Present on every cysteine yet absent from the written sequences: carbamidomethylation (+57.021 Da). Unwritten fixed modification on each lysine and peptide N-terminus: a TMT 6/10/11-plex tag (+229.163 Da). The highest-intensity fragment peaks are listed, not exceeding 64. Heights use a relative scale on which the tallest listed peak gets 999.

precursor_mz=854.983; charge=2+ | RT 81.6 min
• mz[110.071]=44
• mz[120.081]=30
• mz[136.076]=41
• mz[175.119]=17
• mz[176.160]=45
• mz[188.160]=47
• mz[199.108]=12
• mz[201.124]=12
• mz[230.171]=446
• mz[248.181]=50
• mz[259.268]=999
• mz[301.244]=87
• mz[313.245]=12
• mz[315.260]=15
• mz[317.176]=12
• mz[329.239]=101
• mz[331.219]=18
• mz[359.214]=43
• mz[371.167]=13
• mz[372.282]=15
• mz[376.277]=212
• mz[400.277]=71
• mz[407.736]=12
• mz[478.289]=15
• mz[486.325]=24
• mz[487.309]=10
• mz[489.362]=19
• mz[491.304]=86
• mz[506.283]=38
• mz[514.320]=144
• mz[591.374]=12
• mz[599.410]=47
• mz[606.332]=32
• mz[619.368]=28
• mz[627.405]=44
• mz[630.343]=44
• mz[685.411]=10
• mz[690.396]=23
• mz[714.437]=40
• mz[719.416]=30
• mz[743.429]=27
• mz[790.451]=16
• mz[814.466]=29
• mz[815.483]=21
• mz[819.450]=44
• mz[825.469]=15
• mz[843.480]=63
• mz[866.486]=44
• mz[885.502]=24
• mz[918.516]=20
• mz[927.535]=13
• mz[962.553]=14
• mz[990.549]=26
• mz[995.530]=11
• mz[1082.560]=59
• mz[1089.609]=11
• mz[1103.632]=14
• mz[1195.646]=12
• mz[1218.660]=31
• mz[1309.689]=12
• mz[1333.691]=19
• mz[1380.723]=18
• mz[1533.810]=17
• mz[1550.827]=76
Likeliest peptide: VANISEFLDDK [high, 99%]
Formula: C71[13C]8H127N15[15N]2O24; Monoisotopic mass: 1707.9449 Da; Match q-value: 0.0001; Observed mass: 1707.951 Da
Peak labels: {"120.08": "immonium F", "230.17": "cleaved tag", "301.24": "a1", "329.24": "b1", "372.28": "a2", "376.28": "y1", "400.28": "b2", "486.33": "a3", "491.30": "y2", "514.32": "b3", "599.41": "a4", "606.33": "y3", "627.41": "b4", "714.44": "b5", "719.42": "y4", "815.48": "a6", "825.47": "b6-H2O", "843.48": "b6", "866.49": "y5", "962.55": "a7", "990.55": "b7", "995.53": "y6", "1082.56": "y7", "1103.63": "b8", "1195.65": "y8", "1218.66": "b9", "1309.69": "y9", "1333.69": "b10", "1380.72": "y10"}

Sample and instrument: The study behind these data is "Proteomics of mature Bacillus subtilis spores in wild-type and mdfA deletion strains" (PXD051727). Sample: Bacillus subtilis PY79. Conditions of this sample: strain: PY79; material: mature spores; extract: high pH reversed-phase peptide fraction; fraction: 4. Digestion protease: trypsin. Measurements were performed with Orbitrap Fusion as the instrument.